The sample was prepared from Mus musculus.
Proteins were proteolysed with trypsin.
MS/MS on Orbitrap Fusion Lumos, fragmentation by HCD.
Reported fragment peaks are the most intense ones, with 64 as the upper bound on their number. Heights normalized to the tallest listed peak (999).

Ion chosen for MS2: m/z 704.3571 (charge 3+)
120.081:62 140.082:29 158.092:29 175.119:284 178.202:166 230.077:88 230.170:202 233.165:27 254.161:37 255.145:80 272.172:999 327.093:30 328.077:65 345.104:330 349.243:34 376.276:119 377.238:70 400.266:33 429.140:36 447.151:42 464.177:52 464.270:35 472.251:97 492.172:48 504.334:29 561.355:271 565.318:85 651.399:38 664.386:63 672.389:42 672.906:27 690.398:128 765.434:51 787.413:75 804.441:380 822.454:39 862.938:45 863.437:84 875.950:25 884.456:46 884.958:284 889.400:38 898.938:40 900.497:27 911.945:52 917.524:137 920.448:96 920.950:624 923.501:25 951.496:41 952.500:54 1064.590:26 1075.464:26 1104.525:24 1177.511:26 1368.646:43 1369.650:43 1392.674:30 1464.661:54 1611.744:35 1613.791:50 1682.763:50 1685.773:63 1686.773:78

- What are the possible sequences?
  [TMT6plex]-FSTVTGESGSADTVRDPR, probability 99%

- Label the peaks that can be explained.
  175.119 = y1, 272.172 = y2, 377.238 = b1, 464.270 = b2, 565.318 = b3, 664.386 = b4, 765.434 = b5, 822.454 = b6, 951.496 = b7, 1368.646 = b12, 862.938 = b15^2, 920.448 = b16^2, 158.092 = y1-17, 254.161 = y2-18, 255.145 = y2-17, 804.441 = b6-18, 349.243 = a1, 923.501 = a7, 472.251 = int DTVR, 120.081 = immonium F, 230.170 = whole tag, 863.437 = b15^2 isotope, 1369.650 = b12 isotope

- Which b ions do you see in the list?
  b1, b2, b3, b4, b5, b6, b7, b12, b15 and b16.

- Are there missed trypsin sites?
  Yes; the enzyme missed 1, after R15.

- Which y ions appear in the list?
  y1 and y2.

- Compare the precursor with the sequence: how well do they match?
  The theoretical m/z is 704.3571, which gives an error of 0.0 ppm.